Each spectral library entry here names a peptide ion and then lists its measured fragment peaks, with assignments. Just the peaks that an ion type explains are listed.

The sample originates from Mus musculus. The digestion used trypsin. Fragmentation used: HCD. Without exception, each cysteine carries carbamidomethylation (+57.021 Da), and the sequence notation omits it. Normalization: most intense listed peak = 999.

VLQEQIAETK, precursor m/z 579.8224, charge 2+
101.071 379 immonium Q
102.055 140 immonium E
129.102 628 y1-H2O
130.086 350 y1-NH3
147.113 769 y1
185.165 999 a2
213.160 232 b2
248.160 445 y2
359.192 183 y3-H2O
386.166 132 int QEQ
448.240 424 y4
464.740 169 y8-H2O^2+
561.325 189 y5
672.357 131 y6-NH3
818.425 261 y7
929.457 204 y8-NH3
946.483 156 y8
Probability correct: 99%

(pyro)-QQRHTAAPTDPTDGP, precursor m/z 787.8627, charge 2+
110.071 211 immonium H
116.071 682 y1
171.113 228 int PT-CO
173.092 508 y2
181.097 73 int PT-H2O
199.108 195 int PT
270.108 180 y3-H2O
288.119 68 y3
296.123 367 int PTD-H2O
314.134 698 int PTD
371.156 339 y4-H2O
388.694 134 b7^2+
389.165 74 y4
396.198 219 b3
429.161 156 int DPTD
468.208 193 y5-H2O
486.219 592 y5
533.258 45 b4
536.250 55 b10-H2O^2+
545.258 231 b10^2+
617.277 59 b5-NH3
627.263 115 int PTDPTD
677.348 116 a6
705.344 337 b6
748.385 533 a7
759.354 139 b7-NH3
776.378 999 b7
1089.507 957 b10
Probability correct: 99%

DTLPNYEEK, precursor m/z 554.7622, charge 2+
102.055 85 immonium E
129.102 506 y1-H2O
130.086 207 y1-NH3
136.076 200 immonium Y
147.113 246 y1
184.108 82 int PN-CO
189.087 471 a2
199.071 489 b2-H2O
212.103 527 int PN
217.082 505 b2
258.145 188 y2-H2O
276.155 209 y2
278.114 121 int NY
293.113 86 int YE
312.156 163 b3-H2O
375.166 238 int PNY
387.187 148 y3-H2O
390.182 188 y6^2+
407.155 91 int NYE
422.156 73 int YEE
504.208 293 int PNYE
568.260 252 y4
633.252 123 int PNYEE
665.279 77 y5-NH3
682.305 254 y5
779.356 999 y6
Probability correct: 99%

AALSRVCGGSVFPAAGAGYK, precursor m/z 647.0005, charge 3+
115.087 160 a2
120.081 999 immonium F
129.102 378 y1-H2O
130.087 234 y1-NH3
136.076 320 immonium Y
141.102 146 int PA-CO
143.082 109 b2
147.113 333 y1
169.097 154 int PA
201.123 96 int LS
240.134 118 int PAA
256.166 73 b3
297.156 74 int PAAG
367.197 84 y3
367.695 269 y8^2+
425.214 77 int PAAGAG
495.258 179 y5
566.294 208 y6
637.330 214 y7
734.383 653 y8
872.444 81 b9
881.451 129 y9
931.477 127 a10
941.462 201 b10-H2O
959.472 245 b10
1030.547 345 a11
1058.540 186 b11
Probability correct: 99%

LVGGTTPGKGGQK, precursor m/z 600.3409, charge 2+
129.102 179 y1-H2O
130.086 55 y1-NH3
147.113 70 y1
157.097 36 int VG
185.165 999 a2
186.124 60 int GK
198.087 47 int GGT-H2O
213.160 188 b2
214.118 32 int VGG
216.098 56 int GGT
270.181 39 b3
283.176 276 int PGK
332.192 30 y3
336.195 64 y7^2+
340.198 32 int PGKG
389.214 161 y4
397.219 35 int PGKGG
485.259 33 y11-H2O^2+
494.264 62 y11^2+
517.309 78 y5
525.278 112 int PGKGGQ
543.798 37 y12^2+
574.330 86 y6
654.356 57 y7-NH3
671.383 789 y7
772.431 115 y8
873.479 40 y9
930.500 41 y10
969.511 69 y11-H2O
987.521 383 y11
Probability correct: 99%

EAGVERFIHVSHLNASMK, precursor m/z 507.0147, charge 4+
102.055 221 a1
104.053 202 immonium M
110.072 999 immonium H
120.081 445 immonium F
129.102 729 y1-H2O
130.086 382 y1-NH3
147.113 347 y1
173.092 198 a2
183.077 152 b2-H2O
197.103 108 int SH-CO
209.140 101 int HV-CO
225.098 90 int SH
237.135 109 int HV
278.153 142 y2
365.185 123 y3
400.707 94 y7^2+
436.223 108 y4
511.264 151 b9-H2O^2+
550.265 217 y5
604.315 90 b11-H2O^2+
624.310 156 b6-H2O
663.350 142 y6
771.377 114 b7-H2O
884.464 199 y15^2+
887.440 169 y8
Probability correct: 99%